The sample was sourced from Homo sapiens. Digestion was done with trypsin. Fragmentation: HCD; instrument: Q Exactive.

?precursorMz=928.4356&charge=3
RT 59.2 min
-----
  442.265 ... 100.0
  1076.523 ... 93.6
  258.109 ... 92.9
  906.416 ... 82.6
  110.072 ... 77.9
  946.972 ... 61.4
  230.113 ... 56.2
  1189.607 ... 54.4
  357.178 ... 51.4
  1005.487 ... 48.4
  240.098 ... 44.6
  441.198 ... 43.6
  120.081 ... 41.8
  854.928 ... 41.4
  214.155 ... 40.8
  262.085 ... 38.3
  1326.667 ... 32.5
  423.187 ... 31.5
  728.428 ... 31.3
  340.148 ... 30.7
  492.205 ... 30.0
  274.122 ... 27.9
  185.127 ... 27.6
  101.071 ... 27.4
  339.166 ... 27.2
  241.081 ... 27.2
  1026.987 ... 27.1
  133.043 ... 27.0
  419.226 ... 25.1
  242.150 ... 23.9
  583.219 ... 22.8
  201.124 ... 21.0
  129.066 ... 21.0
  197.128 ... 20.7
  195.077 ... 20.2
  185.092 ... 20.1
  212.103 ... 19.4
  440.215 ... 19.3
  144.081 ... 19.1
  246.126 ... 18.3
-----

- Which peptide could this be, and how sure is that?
  QEVTC[+57.0215]LC[+57.0215]PSPDGLHLAVGYEDGSIR[+10.0083]
Match confidence: confident, 99%

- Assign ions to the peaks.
  185.127 is y1, 442.265 is y4, 906.416 is y8, 1005.487 is y9, 1076.523 is y10, 1189.607 is y11, 1326.667 is y12, 854.928 is y16++, 946.972 is y18++, 1026.987 is y19++, 258.109 is b2, 357.178 is b3, 240.098 is b2-H2O, 241.081 is b2-NH3, 339.166 is b3-H2O, 340.148 is b3-NH3, 440.215 is b4-H2O, 441.198 is b4-NH3, 101.071 is a1, 230.113 is a2, 185.092 is internal PS, 201.124 is internal VT, 246.126 is internal C[+57.0215]L-CO, 262.085 is internal TC[+57.0215], 274.122 is internal C[+57.0215]L, 110.072 is imm. H, 133.043 is imm. C(cam)

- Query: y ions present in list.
  y1, y4, y8, y9, y10, y11, y12, y16, y18 and y19.

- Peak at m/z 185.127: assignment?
  At m/z 185.127 the ion is y1, which denotes the last residue (R), charge 1+.

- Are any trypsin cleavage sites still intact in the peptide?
  None were missed.